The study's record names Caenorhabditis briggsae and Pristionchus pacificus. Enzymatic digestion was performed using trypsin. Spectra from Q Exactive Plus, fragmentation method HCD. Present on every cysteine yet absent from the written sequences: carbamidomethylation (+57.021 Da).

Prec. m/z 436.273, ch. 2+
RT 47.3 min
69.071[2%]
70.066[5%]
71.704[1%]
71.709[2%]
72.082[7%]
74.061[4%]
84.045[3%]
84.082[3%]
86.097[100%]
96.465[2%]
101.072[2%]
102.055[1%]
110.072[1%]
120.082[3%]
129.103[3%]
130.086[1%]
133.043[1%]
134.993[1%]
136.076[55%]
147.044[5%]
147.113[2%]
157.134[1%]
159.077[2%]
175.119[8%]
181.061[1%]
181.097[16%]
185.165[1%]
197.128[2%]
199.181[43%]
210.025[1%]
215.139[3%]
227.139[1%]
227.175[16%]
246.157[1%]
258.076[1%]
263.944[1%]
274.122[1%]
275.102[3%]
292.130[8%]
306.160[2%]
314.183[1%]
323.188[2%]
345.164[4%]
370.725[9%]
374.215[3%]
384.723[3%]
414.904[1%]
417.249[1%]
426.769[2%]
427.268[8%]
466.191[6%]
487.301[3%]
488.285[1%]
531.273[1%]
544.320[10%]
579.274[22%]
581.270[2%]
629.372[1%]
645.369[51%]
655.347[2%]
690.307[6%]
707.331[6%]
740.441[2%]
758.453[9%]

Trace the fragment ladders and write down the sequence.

A precursor at m/z 436.273 with charge 2+ means a neutral mass of 870.531 Da.

The y ions, taken from the C-terminus, build up from water plus a proton (19.018):
y1 175.119: +156.101 = R
y2 246.157: +71.038 = A
y3 374.215: +128.058 = Q
y4 487.301: +113.086 = L/I
y5 544.320: +57.019 = G
y6 645.369: +101.049 = T
y7 758.453: +113.084 = L/I
Step from the final y ion to the whole peptide (MH+): 113.09 = L/I

The matched peptide reads ILTGLQAR and has a calculated mass of 870.529 Da. Note that the steps do not separate L from I.

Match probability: 0.99
Fragment assignments:
mz,ion
175.119,y1
246.157,y2
374.215,y3
487.301,y4
544.320,y5
645.369,y6
323.188,y6++
758.453,y7
227.175,b2
314.183,y6-H2O++
740.441,y7-H2O
370.725,y7-H2O++
199.181,a2
427.268,prec-H2O++
159.077,internal TG
197.128,internal LT-H2O
215.139,internal LT
74.061,immonium T
84.045,immonium Q-NH3
86.097,immonium L/I
101.072,immonium Q